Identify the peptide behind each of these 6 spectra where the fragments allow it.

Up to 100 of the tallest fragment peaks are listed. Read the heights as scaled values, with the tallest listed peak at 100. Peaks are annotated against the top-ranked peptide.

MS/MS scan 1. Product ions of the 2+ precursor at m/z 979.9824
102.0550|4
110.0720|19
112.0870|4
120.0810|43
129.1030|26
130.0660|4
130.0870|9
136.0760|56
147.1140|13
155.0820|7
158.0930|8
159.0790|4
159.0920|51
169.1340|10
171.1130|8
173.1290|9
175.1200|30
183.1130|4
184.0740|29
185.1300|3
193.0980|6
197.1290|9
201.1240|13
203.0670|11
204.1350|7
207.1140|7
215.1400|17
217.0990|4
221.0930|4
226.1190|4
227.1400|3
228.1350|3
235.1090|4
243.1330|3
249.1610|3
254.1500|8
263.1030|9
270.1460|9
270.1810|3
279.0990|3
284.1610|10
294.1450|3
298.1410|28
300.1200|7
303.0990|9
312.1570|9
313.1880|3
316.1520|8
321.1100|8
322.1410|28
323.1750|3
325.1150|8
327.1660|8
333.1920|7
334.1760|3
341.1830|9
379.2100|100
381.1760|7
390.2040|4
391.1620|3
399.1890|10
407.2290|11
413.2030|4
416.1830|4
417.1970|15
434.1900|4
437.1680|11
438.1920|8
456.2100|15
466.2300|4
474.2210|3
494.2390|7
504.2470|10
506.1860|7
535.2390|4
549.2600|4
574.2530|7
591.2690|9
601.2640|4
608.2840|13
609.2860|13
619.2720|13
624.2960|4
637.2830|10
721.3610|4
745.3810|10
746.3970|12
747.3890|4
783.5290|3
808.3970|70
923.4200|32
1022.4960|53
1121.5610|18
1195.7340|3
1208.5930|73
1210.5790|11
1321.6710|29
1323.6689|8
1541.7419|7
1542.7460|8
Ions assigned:
imm R-NH3 112.09
imm F 120.08
imm Y 136.08
y1-NH3+ 158.09
int SI-CO 173.13
y1+ 175.12
int SI-H2O 183.11
int GY-CO 193.10
int IT-H2O 197.13
int SI 201.12
b2+ 203.07
int IT 215.14
int GY 221.09
int LN 228.14
b3-H2O+ 298.14
b3+ 316.15
int TGY 322.14
int GYI 334.18
y3+ 379.21
b4-H2O+ 399.19
b4+ 417.20
b5-H2O+ 456.21
b5+ 474.22
y4+ 494.24
y5+ 608.28
a6+ 609.29
b6-H2O+ 619.27
b6+ 637.28
y6+ 721.36
y7+ 808.40
y8+ 923.42
y9+ 1022.50
y10+ 1121.56
y11+ 1208.59
y12+ 1321.67
y14+ 1541.74
y14+ iso1 1542.75
Likeliest peptide: DSITGYISVVDSLNDGFR picked at isotope +1
Confidence: 99%
Lower-ranked matches: none found
Monoisotopic mass: 1956.9429 Da
Bonds covered: 15 of 17

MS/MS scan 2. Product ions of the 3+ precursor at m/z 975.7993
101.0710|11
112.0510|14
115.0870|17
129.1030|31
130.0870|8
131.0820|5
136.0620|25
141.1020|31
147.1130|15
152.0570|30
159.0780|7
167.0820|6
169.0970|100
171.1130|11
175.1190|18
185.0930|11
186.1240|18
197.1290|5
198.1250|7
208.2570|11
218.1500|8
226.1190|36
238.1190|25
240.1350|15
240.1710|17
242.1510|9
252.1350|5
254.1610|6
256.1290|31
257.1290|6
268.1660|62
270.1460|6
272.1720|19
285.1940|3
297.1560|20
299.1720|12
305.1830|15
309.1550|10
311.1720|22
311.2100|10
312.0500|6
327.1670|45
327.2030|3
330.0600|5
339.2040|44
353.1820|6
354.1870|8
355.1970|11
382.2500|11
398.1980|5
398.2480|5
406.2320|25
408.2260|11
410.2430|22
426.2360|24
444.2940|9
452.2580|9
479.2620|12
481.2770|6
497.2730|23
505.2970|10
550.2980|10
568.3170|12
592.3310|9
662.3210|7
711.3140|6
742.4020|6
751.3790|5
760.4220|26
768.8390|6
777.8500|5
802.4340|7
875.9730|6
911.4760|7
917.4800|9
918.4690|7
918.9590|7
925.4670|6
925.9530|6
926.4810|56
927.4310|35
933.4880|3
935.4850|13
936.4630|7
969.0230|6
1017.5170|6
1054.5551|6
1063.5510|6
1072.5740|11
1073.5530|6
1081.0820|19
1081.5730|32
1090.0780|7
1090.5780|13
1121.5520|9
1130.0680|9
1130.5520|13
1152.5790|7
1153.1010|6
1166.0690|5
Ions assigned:
imm Q 101.07
y1-H2O+ 129.10
y1-NH3+ 130.09
a2+ 131.08
y1+ 147.11
b2+ 159.08
y2+ 218.15
b3-H2O+ 238.12
int AAP 240.14
int AVA 242.15
b3+ 256.13
int PAV 268.17
int APQ 297.16
a4+ 299.17
y3+ 305.18
b4-H2O+ 309.16
b4+ 327.17
int PAVA 339.20
int SPAV 355.20
y4+ 406.23
b5-H2O+ 408.23
int PAVAA 410.24
b5+ 426.24
b6-H2O+ 479.26
b6+ 497.27
y5+ 505.30
b7-H2O+ 550.30
b7+ 568.32
y6+ 592.33
y8+ 760.42
y9+ 927.43
y11-H3PO4+ 1054.56
y22-H3PO4++ 1130.55
y23-H3PO4++ 1166.07
Likeliest peptide: ASPAVAAPQAN(deam)GVT(ph)TLSRPQS(ph)PASVTSAK
Confidence: 30%
Lower-ranked matches: ASPAVAAPQANGVTTLS(ph)RPQS(ph)PASVTSAK picked at isotope +1, probability 10%; ASPAVAAPQANGVTT(ph)LS(ph)RPQSPASVTSAK picked at isotope +1, probability 10%; ASPAVAAPQANGVT(ph)TLS(ph)RPQSPASVTSAK picked at isotope +1, probability 10%

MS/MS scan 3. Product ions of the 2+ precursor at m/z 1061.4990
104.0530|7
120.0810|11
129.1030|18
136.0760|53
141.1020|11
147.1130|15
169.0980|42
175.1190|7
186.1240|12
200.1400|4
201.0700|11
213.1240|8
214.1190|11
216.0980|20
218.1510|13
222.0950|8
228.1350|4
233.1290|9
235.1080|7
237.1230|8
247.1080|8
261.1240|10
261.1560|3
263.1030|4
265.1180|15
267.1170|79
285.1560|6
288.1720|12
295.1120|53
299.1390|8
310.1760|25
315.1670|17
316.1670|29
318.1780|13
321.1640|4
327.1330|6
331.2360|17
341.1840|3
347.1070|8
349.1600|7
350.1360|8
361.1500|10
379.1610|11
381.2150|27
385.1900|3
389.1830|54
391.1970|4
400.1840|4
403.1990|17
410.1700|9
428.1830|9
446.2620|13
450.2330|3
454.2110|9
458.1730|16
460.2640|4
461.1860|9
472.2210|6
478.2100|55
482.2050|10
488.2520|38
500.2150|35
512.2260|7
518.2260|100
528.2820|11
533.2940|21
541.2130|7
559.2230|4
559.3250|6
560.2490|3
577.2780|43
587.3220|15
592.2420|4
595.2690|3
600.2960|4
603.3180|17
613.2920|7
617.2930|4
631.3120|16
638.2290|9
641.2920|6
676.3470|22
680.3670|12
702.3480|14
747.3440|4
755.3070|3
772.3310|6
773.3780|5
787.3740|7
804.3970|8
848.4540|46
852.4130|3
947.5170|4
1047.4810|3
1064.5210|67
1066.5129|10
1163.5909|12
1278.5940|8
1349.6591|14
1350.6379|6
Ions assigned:
imm M 104.05
y1-H2O+ 129.10
imm Y 136.08
y1+ 147.11
y2+ 261.16
a2+ 267.12
int NVA 285.16
b2+ 295.11
int TNV 315.17
y3+ 318.18
int YTN-H2O 361.15
int YTN 379.16
int PYQ 389.18
int YQV 391.20
int NVAD 400.18
int YYT-H2O 410.17
int YYT 428.18
b3+ 458.17
y4-NH3+ 461.19
y4+ 478.21
int VPYQ 488.25
b4-H2O+ 541.21
b4+ 559.22
y5-NH3+ 560.25
y5+ 577.28
int PYQVV 587.32
y6+ 676.35
b6-NH3+ 755.31
b6+ 772.33
y14-NH3++ 773.38
y7-NH3+ 787.37
y7+ 804.40
y9+ 1064.52
y10+ 1163.59
y12+ 1349.66
Likeliest peptide: MYYTNVADVPYQVVC(cam)GNK picked at isotope +1
Confidence: 99%
Lower-ranked matches: none found
Monoisotopic mass: 2119.9707 Da
Bonds covered: 13 of 17

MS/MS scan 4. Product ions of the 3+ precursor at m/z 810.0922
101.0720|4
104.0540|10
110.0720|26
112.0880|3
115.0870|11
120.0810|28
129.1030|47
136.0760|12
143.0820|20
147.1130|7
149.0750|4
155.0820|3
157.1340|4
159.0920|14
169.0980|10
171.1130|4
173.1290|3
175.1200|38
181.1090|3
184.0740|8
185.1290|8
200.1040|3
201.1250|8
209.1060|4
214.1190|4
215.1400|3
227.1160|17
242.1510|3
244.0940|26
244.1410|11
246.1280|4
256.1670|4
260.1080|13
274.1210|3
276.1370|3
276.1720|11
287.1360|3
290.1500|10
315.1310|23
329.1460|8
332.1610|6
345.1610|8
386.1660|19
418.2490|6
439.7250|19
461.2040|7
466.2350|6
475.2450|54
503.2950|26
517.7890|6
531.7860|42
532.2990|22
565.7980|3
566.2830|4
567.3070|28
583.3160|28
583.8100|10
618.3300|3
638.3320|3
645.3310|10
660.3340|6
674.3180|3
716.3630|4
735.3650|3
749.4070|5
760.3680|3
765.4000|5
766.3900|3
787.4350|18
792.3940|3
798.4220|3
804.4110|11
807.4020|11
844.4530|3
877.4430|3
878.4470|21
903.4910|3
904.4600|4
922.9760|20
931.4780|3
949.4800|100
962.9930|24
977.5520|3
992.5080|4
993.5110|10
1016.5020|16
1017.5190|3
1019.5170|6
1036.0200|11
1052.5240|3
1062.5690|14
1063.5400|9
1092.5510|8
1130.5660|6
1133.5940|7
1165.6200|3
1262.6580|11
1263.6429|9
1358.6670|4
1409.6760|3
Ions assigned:
imm Q 101.07
imm R-NH3 112.09
imm F 120.08
imm W 159.09
y1+ 175.12
b2-NH3+ 227.12
b2+ 244.14
y4+ 503.30
b5-NH3+ 566.28
b5+ 583.32
y5+ 618.33
int PLTFWD 760.37
y12-NH3++ 765.40
y6+ 804.41
b8-NH3+ 807.40
y16++ 922.98
b17++ 962.99
b18++ 1019.52
y18++ 1036.02
y8+ 1052.52
y19++ 1092.55
b11+ 1165.62
b12+ 1262.66
Likeliest peptide: SRLPEPGSGQRPLTFWDIQSR picked at isotope +1
Confidence: 99%
Lower-ranked matches: none found
Monoisotopic mass: 2426.2455 Da
Bonds covered: 11 of 20

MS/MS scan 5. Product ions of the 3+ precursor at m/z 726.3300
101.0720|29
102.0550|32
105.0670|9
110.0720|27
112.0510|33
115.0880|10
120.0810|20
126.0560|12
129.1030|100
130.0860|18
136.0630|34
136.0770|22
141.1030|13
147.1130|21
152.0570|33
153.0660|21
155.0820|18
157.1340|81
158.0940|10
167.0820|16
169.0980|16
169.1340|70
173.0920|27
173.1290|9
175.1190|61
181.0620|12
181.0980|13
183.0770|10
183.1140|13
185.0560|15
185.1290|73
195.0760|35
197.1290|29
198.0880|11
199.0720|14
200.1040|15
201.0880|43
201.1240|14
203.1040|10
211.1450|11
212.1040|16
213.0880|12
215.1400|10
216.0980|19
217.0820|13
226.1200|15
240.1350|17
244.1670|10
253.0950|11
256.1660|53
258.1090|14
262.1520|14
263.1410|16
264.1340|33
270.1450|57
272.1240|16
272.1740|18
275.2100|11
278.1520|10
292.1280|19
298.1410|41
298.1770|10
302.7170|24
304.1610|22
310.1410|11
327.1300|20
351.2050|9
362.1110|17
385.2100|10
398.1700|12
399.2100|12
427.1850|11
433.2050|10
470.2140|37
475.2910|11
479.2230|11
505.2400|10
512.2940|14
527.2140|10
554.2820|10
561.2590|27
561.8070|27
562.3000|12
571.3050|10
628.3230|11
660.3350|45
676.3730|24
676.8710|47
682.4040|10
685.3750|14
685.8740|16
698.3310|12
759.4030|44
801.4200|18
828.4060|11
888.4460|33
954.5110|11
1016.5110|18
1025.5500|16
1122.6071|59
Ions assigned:
imm Q 101.07
imm E 102.06
imm H 110.07
y1-NH3+ 158.09
y1+ 175.12
b2-H3PO4+ 185.06
y2+ 262.15
b3-H3PO4+ 298.14
y3+ 399.21
b4-H3PO4+ 427.19
y4+ 512.29
y11++ 561.81
y6+ 682.40
y9+ 954.51
y10+ 1025.55
y11+ 1122.61
Likeliest peptide: S(ph)DIEAGDSSLPAGSQAVIHSR
Confidence: 80%
Lower-ranked matches: none found

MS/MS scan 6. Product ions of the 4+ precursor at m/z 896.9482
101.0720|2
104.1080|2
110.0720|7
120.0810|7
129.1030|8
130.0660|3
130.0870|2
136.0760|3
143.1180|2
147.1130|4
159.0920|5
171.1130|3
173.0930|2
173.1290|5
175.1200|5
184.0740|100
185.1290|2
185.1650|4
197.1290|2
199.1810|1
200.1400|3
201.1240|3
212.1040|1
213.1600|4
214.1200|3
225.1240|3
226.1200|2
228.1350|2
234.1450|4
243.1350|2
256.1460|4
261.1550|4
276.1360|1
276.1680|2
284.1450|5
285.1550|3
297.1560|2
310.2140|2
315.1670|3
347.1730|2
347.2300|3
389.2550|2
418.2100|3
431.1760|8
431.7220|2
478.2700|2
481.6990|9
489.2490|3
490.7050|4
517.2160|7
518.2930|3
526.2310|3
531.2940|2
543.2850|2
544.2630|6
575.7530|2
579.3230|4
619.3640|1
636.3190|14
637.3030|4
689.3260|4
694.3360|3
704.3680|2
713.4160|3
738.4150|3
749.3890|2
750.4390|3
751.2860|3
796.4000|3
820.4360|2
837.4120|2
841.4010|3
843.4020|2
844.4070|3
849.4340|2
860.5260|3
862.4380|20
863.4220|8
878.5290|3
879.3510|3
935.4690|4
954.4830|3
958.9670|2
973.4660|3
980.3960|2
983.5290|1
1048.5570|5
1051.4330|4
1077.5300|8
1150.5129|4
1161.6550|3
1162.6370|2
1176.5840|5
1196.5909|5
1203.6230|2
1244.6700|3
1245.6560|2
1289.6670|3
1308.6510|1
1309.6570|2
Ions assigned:
imm Q 101.07
imm F 120.08
y1-H2O+ 129.10
y1-NH3+ 130.09
y1+ 147.11
int AAA 214.12
b2-H2O+ 226.12
y2+ 234.15
int AGF 276.14
int AVN 285.16
int QPA 297.16
int VSQ 315.17
int AGFA 347.17
y3+ 347.23
b8-H2O++ 431.18
y8++ 431.72
y4+ 478.27
b9-H2O++ 481.70
b9++ 490.71
b10-H2O++ 517.22
b10++ 526.23
b11++ 575.75
y5+ 579.32
b13++ 689.33
y6+ 694.34
b7+ 751.29
y8-H2O+ 844.41
y8+ 862.44
b8+ 879.35
y9-NH3+ 973.47
b9+ 980.40
b10+ 1051.43
y10+ 1077.53
b11+ 1150.51
y11+ 1176.58
b25++ 1203.62
y12+ 1289.67
Likeliest peptide: KDM(ox)SDSAQTAVNLGSGLIAGFAAAIVSQPADTMLSK picked at isotope +3
Confidence: 70%
Lower-ranked matches: KDM(ox)SDSAQTAVN(deam)LGSGLIAGFAAAIVSQPADTMLSK picked at isotope +2, probability 20%
The 1 Da shift has two readings: isotope or deamidation.

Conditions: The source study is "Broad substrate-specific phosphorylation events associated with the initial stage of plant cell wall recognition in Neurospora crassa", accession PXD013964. The sample was prepared from Neurospora crassa. Proteolytic enzyme: trypsin. The instrument in this experiment was Q Exactive.